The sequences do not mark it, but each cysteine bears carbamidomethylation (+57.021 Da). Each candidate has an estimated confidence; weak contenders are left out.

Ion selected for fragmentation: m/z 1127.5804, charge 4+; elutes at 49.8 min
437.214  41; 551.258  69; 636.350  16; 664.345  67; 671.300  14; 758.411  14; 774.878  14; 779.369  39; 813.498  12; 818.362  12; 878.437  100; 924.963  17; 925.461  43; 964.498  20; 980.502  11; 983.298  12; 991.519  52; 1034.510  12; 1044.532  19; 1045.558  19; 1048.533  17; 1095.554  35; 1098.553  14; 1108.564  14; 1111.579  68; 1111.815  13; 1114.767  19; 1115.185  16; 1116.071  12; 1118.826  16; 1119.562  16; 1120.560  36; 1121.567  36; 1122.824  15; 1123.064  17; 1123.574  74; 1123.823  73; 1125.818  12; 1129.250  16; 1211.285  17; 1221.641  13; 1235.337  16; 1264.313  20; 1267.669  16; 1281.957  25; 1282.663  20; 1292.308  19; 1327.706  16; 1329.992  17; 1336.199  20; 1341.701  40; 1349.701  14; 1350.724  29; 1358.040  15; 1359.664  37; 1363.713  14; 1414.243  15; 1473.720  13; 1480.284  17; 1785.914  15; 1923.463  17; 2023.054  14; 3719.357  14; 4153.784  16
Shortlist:
#1 LGEHNIDVLEGNEQFINAAKIITH[Oxidation]PNFNGNTLDNDIM[Oxidation]LIK, 15%
#2 LGEHNIDVLEGNEQFINAAKIITHP[Oxidation]NFNGNTLDNDIM[Oxidation]LIK, 15%
Positional isomers that this scan does not fully resolve.
Annotation (first sequence): 437.214 b4, 551.258 b5, 636.350 a6, 664.345 b6, 774.878 b14 2+, 779.369 b7, 878.437 b8, 991.519 b9, 1120.560 b10, 1121.567 b10 isotope, 1123.064 precursor-H2O 4+, 1281.957 y34 3+, 1292.308 b35 3+, 1329.992 b36 3+, 1341.701 y24-NH3 2+, 1480.284 y26 2+

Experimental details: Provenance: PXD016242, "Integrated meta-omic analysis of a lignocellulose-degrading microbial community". Recorded for this sample: organism: SEM1b microbial consortium (Ruminiclostridium thermocellum, Coprothermobacter proteolyticus, Methanothermobacter thermautotrophicus and others); material: cells from culture; medium: spruce cellulose medium; time: 13 h. The peptides result from digestion with trypsin. Instrument = Q Exactive; fragmentation = HCD.